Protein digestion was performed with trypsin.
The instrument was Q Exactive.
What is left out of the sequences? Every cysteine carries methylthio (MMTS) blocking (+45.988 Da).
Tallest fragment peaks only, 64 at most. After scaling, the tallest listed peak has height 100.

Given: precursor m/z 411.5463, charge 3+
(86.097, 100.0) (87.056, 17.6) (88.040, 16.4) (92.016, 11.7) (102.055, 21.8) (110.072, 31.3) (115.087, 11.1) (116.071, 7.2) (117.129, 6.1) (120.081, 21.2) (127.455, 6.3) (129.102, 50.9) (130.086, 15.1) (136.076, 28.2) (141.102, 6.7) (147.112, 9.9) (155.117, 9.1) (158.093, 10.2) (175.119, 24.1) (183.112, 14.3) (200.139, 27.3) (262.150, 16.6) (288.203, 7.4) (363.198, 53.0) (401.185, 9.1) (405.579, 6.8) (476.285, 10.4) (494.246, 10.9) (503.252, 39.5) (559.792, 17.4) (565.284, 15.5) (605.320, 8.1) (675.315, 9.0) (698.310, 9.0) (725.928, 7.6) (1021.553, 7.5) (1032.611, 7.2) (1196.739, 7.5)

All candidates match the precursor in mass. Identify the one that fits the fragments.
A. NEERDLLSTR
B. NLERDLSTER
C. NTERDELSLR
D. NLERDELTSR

Option: D; peptide: NLERDELTSR. The b and y ion matches total 4 for A, 4 for B, 3 for C and 7 for D.

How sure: near certain, 99%
Annotated peaks: 86.097 is imm(L/I); 87.056 is a1+; 88.040 is imm(D); 102.055 is imm(E); 158.093 is y1-NH3+; 175.119 is y1+; 200.139 is a2+; 262.150 is y2+; 363.198 is y3+; 476.285 is y4+; 494.246 is y8-H2O++; 503.252 is y8++; 559.792 is y9++; 605.320 is y5+